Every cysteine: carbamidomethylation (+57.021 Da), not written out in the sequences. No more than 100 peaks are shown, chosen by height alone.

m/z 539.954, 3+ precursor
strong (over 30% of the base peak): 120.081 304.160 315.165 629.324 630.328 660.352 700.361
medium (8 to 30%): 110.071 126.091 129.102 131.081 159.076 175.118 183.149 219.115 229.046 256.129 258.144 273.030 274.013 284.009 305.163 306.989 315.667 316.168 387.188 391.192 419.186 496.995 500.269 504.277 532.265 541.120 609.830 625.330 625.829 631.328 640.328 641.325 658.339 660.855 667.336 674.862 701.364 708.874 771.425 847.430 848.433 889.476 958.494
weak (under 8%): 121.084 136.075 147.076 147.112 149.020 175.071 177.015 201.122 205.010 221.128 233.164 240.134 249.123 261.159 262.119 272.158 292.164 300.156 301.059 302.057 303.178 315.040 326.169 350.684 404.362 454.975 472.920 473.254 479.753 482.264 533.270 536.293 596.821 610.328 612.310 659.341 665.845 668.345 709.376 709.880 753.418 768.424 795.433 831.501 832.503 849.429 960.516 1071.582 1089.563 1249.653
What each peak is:
| m/z | ion |
|---|---|
| 175.12 | y1 |
| 304.16 | y2 |
| 419.19 | y3 |
| 629.32 | y5 |
| 315.17 | y5++ |
| 700.36 | y6 |
| 350.68 | y6++ |
| 847.43 | y7 |
| 960.52 | y8 |
| 1089.56 | y9 |
| 658.34 | b6 |
| 771.43 | b7 |
| 640.33 | b6-H2O |
| 753.42 | b7-H2O |
| 201.12 | internal IS |
| 233.16 | internal IF-CO |
| 240.13 | internal KE-H2O |
| 258.14 | internal KE |
| 261.16 | internal IF |
| 272.16 | internal AIS |
| 326.17 | internal PLD |
| 120.08 | immonium F |
| 121.08 | immonium F 13C |
| 305.16 | y2 13C |
| 315.67 | y5++ 13C |
| 316.17 | y5++ 13C2 |
| 630.33 | y5 13C |
| 631.33 | y5 13C2 |
| 659.34 | b6 13C |
| 701.36 | y6 13C |
| 848.43 | y7 13C |
| 849.43 | y7 13C2 |
Peptide: (ac)-SAISKEIFAPLDER (0.65); SAISK(ac)EIFAPLDER (0.30)
Protein match: Syntaxin-binding protein 6 (STXBP6, Q8NFX7)
Species: Homo sapiens

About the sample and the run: The sample comes from Homo sapiens. Peptides were generated by digestion with trypsin. Peptides were fragmented with HCD.